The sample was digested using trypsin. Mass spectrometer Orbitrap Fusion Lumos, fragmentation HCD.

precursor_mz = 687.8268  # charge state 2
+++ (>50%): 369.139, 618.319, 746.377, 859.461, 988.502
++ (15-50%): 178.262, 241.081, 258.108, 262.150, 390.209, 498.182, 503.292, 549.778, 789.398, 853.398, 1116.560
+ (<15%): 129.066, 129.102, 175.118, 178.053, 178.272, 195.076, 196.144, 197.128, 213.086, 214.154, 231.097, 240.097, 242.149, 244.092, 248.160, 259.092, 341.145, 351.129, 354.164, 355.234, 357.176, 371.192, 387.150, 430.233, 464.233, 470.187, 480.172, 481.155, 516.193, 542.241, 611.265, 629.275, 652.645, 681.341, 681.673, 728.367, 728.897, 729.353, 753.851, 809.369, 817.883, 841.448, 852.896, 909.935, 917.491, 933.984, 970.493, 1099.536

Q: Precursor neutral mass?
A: 1373.639 Da, where the mass equals 2 times (m/z − 1.00728).

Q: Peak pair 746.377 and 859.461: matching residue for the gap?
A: Subtraction gives 113.084, which matches the residue mass of leucine or isoleucine (L/I) (113.084).

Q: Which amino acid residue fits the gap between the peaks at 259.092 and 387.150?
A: Spacing 128.058 -> glutamine (Q), residue mass 128.059.

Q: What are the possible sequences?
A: EEQELQDIQSR
Certainty: confident

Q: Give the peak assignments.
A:
y1 175.118
internal LQ-28 214.154
a2 231.097
internal EQ-18 240.097
b2-18 241.081
internal LQ 242.149
internal QD 244.092
internal EQ 258.108
b2 259.092
y2 262.150
internal LQD 357.176
b3-18 369.139
internal QEL 371.192
b3 387.150
y3 390.209
y7(2+) 430.233
b4-18 498.182
y4 503.292
b4 516.193
y9-18(2+) 549.778
b5-18 611.265
y5 618.319
b5 629.275
y6-18 728.367
y6-17 729.353
y6 746.377
y7-18 841.448
y7 859.461
y8-18 970.493
y8 988.502
y9-17 1099.536
y9 1116.560

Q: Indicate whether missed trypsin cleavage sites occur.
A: Missed sites: 0.

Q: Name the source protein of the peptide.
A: Glycoprotein M6B (GPM6B, A0A096MNC2, Papio anubis), residues 290 to 300.

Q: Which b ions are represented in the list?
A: b2, b3, b4 and b5.